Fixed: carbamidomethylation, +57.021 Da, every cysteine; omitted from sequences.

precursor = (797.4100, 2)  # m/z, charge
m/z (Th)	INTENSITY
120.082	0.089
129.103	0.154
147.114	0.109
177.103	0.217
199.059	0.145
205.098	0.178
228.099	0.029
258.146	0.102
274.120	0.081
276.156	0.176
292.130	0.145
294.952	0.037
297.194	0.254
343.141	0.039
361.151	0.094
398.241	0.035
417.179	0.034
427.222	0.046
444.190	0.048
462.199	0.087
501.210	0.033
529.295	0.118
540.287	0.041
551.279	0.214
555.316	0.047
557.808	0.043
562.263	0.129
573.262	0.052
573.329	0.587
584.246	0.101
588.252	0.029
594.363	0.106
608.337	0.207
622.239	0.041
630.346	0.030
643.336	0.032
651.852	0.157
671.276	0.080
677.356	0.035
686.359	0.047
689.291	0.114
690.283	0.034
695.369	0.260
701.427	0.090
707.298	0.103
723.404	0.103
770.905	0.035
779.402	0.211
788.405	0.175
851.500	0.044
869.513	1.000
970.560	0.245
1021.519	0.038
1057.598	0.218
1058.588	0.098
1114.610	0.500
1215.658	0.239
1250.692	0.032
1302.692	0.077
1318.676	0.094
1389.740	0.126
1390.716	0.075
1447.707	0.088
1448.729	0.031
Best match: GFSSTGSTPAKPTVEK, very high
Mods: none; Cleavages seen: 11 of 15; Source protein: m7GpppN-mRNA hydrolase (DCP2, Q8IU60); Residues: 252-267; Taxon: Homo sapiens; Measured neutral mass: 1592.805 Da; Residues the ladder does not order: G1-F2, P9-A10, P12-V14
Peaks accounted for:
y_8	869.513
y_5	573.329
y_11	1114.610
y_14 2+	695.369
int(PAK)	297.194
y_9	970.560
y_12	1215.658
y_10	1057.598
a_2	177.103
y_12 2+	608.337
b_2	205.098
y_2	276.156
parent-H2O 2+	788.405
y_13 2+	651.852
y_1-H2O	129.103
b_3	292.130
y_14	1389.740
y_10 2+	529.295
y_1	147.114
int(PAKPTV)	594.363
b_8-H2O	707.298
y_2-H2O	258.146
b_14	1318.676
b_4-H2O	361.151
y_6	701.427
immonium F	120.082
b_15	1447.707
b_5-H2O	462.199
b_3-H2O	274.120
y_13	1302.692
y_5-H2O	555.316
y_14-H2O 2+	686.359
int(PTVE)	427.222
y_8-H2O	851.500
y_11 2+	557.808
int(TPAK)	398.241
y_13-NH3 2+	643.336

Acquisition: Sample from Homo sapiens. The fragments were produced by HCD.